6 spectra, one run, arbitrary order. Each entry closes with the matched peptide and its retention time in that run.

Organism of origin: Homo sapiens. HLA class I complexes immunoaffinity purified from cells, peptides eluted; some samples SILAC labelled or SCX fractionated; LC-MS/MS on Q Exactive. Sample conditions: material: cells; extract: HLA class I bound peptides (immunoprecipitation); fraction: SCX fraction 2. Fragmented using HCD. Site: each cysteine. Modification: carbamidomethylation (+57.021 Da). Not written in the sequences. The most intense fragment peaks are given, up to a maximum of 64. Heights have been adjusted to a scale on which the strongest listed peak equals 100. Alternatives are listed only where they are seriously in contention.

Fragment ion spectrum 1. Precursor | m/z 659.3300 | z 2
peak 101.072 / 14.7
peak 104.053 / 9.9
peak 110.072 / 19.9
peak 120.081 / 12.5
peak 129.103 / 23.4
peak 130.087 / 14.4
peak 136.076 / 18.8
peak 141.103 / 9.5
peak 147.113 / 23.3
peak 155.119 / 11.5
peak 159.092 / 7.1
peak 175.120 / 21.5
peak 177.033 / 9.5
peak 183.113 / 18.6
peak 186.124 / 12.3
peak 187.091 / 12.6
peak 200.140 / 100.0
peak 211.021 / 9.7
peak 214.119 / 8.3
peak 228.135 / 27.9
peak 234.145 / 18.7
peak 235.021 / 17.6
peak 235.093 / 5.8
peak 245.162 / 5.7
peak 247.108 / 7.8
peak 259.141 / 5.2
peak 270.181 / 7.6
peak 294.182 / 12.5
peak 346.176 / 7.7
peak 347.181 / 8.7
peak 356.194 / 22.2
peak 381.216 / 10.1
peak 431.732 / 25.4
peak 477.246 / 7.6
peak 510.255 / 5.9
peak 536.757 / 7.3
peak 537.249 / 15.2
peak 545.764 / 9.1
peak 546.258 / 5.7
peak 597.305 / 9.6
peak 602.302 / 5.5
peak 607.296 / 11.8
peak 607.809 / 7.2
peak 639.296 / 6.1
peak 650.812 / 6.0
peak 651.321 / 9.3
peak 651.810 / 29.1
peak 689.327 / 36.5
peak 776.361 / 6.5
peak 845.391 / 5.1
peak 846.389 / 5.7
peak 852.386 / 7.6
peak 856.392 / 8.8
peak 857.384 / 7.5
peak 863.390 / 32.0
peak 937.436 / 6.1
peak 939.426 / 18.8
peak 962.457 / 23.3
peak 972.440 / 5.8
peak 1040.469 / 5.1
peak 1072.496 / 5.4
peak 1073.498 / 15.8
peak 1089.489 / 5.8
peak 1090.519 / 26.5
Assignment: NIQVSHQ[Deamidated]EFSK
Certainty: confident
Ions assigned: y1 at 147.11, y2 at 234.15, y3 at 381.22, y4 at 510.26, y5 at 639.30, y6 at 776.36, y7 at 863.39, y8 at 962.46, y9 at 1090.52, y9²⁺ at 545.76, y10²⁺ at 602.30, b2 at 228.14, b3 at 356.19, b8 at 937.44, y1-H2O at 129.10, y1-NH3 at 130.09, y7-H2O at 845.39, y9-H2O at 1072.50, y9-NH3 at 1073.50, y9-H2O²⁺ at 536.76, y9-NH3²⁺ at 537.25, a2 at 200.14, prec-NH3²⁺ at 650.81, immonium Q at 101.07, immonium H at 110.07, immonium F at 120.08
tR = 66.1 min

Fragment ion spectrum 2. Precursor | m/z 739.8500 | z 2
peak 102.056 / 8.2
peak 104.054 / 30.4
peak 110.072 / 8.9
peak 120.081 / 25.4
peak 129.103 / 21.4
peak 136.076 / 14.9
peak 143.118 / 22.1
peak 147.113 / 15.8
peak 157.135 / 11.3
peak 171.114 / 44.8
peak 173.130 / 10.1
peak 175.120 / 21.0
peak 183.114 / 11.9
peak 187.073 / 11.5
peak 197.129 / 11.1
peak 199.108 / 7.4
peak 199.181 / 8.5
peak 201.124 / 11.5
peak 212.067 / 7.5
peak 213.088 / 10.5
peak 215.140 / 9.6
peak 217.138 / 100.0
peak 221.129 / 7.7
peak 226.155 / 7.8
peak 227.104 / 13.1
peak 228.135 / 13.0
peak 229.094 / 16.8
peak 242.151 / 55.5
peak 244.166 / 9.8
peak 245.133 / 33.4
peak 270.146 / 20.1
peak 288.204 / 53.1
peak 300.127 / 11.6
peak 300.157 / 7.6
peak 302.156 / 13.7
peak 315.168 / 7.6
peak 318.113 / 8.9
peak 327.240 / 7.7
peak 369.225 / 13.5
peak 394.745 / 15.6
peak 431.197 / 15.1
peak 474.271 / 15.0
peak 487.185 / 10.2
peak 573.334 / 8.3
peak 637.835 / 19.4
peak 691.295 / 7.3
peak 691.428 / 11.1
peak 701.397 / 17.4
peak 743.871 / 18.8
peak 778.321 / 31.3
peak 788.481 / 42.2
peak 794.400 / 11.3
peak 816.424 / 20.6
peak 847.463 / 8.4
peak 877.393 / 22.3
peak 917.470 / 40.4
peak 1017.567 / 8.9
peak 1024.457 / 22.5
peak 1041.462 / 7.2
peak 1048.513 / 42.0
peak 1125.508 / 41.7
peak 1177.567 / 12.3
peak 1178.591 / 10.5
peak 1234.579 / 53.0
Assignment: MLGQ[Deamidated]MTDQVADLR
Certainty: confident
Ions assigned: y1 at 175.12, y2 at 288.20, y4 at 474.27, y5 at 573.33, y6 at 701.40, y7 at 816.42, y8 at 917.47, y9 at 1048.51, y11 at 1234.58, b2 at 245.13, b3 at 302.16, b4 at 431.20, b7 at 778.32, a2 at 217.14, int(LG-CO) at 143.12, int(LG) at 171.11, int(GQ[Deamidated]) at 187.07, int(QV) at 228.14, int(LGQ[Deamidated]) at 300.16, int(GQ[Deamidated]M) at 318.11, immonium M at 104.05
tR = 155.4 min

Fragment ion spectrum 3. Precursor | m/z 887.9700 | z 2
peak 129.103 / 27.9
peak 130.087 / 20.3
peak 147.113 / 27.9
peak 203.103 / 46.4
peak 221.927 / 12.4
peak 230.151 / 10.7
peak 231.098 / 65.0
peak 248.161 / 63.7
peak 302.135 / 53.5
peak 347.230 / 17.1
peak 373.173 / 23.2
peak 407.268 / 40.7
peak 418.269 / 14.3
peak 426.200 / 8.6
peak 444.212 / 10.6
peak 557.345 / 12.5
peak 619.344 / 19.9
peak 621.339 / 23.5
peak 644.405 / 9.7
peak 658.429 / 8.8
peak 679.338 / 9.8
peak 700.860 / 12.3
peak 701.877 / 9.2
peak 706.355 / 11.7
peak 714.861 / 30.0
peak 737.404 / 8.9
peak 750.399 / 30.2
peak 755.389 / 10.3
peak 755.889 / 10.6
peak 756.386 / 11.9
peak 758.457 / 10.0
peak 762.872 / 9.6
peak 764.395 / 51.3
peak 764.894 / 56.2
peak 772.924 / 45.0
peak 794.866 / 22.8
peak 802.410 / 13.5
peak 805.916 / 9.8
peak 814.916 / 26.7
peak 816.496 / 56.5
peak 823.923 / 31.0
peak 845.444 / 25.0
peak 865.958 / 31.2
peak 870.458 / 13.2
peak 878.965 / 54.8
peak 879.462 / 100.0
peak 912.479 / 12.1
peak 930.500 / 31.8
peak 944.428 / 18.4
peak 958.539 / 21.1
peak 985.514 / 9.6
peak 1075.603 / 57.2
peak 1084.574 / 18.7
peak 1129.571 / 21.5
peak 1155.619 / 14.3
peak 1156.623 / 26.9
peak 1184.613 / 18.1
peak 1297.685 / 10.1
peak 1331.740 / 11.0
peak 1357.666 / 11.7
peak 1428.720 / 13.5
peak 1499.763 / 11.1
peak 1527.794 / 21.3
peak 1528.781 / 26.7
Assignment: TEAAATTRKPESNAVTK
Certainty: confident
Ions assigned: y1 at 147.11, y2 at 248.16, y3 at 347.23, y4 at 418.27, y6 at 619.34, y8 at 845.44, y12 at 1331.74, y13²⁺ at 701.88, y14²⁺ at 737.40, y15²⁺ at 772.92, b2 at 231.10, b3 at 302.14, b4 at 373.17, b5 at 444.21, b8 at 802.41, b9 at 930.50, b13 at 1357.67, b13²⁺ at 679.34, b14 at 1428.72, b14²⁺ at 714.86, b15 at 1527.79, b15²⁺ at 764.40, b16²⁺ at 814.92, y1-H2O at 129.10, y1-NH3 at 130.09, y2-H2O at 230.15, b5-H2O at 426.20, b9-H2O at 912.48, b14-NH3²⁺ at 706.36, b15-H2O²⁺ at 755.39, b15-NH3²⁺ at 755.89, b16-H2O²⁺ at 805.92, a2 at 203.10, prec-H2O²⁺ at 878.97, prec-NH3²⁺ at 879.46, b15-NH3²⁺ M+1 at 756.39, b15²⁺ M+1 at 764.89
tR = 29.7 min

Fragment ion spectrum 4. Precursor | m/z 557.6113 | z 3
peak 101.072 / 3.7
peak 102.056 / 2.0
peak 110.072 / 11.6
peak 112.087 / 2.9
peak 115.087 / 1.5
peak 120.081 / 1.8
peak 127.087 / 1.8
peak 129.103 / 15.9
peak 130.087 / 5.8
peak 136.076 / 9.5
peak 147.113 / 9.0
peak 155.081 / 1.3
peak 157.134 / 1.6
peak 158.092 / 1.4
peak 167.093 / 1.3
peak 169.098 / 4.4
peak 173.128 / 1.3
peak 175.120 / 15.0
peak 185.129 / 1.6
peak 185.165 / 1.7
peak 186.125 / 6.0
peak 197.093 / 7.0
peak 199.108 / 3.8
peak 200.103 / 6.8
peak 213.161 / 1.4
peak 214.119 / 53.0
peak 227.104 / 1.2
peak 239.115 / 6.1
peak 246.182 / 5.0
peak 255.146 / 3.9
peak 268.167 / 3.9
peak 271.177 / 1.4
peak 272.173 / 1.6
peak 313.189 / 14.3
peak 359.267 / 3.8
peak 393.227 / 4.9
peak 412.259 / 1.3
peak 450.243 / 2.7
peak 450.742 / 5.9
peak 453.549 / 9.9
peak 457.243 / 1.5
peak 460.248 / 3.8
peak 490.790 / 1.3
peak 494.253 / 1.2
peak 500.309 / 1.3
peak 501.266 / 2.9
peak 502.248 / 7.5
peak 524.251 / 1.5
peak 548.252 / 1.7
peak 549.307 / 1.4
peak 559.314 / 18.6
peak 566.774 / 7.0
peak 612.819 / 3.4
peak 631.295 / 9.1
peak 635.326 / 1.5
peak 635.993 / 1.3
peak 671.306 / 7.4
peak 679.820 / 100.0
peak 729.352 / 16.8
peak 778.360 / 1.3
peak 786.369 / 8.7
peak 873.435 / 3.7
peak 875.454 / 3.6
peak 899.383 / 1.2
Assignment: VNVPEESRNGETSPR
Certainty: confident
Ions assigned: y1 at 175.12, y2 at 272.17, y4 at 460.25, y9²⁺ at 502.25, y10²⁺ at 566.77, y11²⁺ at 631.30, y12²⁺ at 679.82, y12³⁺ at 453.55, y13²⁺ at 729.35, y14²⁺ at 786.37, b2 at 214.12, b3 at 313.19, y1-NH3 at 158.09, y2-NH3 at 255.15, y12-NH3²⁺ at 671.31, b2-NH3 at 197.09, a2 at 186.13, int(PE-CO) at 199.11, int(PE) at 227.10, immonium E at 102.06, immonium R-NH3 at 112.09
tR = 53.5 min

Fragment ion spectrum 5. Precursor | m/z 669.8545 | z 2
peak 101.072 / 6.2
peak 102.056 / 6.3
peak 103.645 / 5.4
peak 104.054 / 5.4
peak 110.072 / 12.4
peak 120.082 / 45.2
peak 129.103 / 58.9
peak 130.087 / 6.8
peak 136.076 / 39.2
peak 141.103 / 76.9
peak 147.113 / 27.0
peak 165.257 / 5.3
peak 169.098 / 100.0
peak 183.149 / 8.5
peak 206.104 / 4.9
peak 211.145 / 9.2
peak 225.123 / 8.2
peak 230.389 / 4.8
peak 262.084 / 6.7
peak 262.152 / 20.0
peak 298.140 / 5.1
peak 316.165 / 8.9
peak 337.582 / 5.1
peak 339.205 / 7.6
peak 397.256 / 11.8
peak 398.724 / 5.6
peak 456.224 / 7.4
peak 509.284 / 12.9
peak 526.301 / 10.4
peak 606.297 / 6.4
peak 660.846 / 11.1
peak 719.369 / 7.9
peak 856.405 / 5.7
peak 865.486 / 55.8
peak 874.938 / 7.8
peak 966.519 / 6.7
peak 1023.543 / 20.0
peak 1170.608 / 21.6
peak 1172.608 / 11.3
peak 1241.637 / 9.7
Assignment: PAFGTPLEEHLK
Certainty: confident
Ions assigned: y1 at 147.11, y3 at 397.26, y4 at 526.30, y7 at 865.49, y8 at 966.52, y9 at 1023.54, y10 at 1170.61, y11 at 1241.64, b2 at 169.10, b3 at 316.17, y1-H2O at 129.10, y1-NH3 at 130.09, b5-H2O at 456.22, a2 at 141.10, prec-H2O²⁺ at 660.85, int(PL-CO) at 183.15, int(PL) at 211.15, int(PLEEHL) at 719.37, immonium E at 102.06, immonium H at 110.07, immonium F at 120.08
tR = 121.1 min

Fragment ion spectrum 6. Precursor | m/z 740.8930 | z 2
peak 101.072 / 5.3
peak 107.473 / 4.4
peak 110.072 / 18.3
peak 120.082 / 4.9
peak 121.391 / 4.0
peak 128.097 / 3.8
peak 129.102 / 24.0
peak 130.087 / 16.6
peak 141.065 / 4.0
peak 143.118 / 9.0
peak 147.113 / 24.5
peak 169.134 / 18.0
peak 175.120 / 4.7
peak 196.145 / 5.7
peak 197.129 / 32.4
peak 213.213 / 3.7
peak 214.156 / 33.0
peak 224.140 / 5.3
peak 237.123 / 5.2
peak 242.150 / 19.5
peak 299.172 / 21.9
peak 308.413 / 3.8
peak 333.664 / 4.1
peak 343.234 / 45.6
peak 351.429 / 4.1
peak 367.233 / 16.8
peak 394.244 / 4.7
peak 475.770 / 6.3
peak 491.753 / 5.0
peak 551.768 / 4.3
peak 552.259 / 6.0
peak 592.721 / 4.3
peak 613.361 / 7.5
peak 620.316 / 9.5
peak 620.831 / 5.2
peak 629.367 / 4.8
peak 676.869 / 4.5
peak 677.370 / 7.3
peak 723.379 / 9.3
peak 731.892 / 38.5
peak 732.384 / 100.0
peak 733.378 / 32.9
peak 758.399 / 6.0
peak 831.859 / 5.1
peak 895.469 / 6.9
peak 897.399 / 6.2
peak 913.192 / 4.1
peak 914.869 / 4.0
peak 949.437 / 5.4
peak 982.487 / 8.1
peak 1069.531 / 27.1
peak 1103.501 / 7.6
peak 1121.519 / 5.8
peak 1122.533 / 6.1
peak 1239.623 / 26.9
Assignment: QLGISSHENATPVK
Certainty: confident
Ions assigned: y1 at 147.11, y3 at 343.23, y6 at 629.37, y7 at 758.40, y8 at 895.47, y9 at 982.49, y9²⁺ at 491.75, y10 at 1069.53, y12 at 1239.62, y12²⁺ at 620.32, y13²⁺ at 676.87, b2 at 242.15, b3 at 299.17, b7 at 723.38, y1-H2O at 129.10, y1-NH3 at 130.09, b2-H2O at 224.14, b4-H2O at 394.24, b9-NH3 at 949.44, b11-NH3 at 1121.52, a1 at 101.07, a2 at 214.16, prec-H2O²⁺ at 731.89, prec-NH3²⁺ at 732.38, int(PV-CO) at 169.13, int(PV) at 197.13, immonium H at 110.07, y13²⁺ M+1 at 677.37
tR = 70.6 min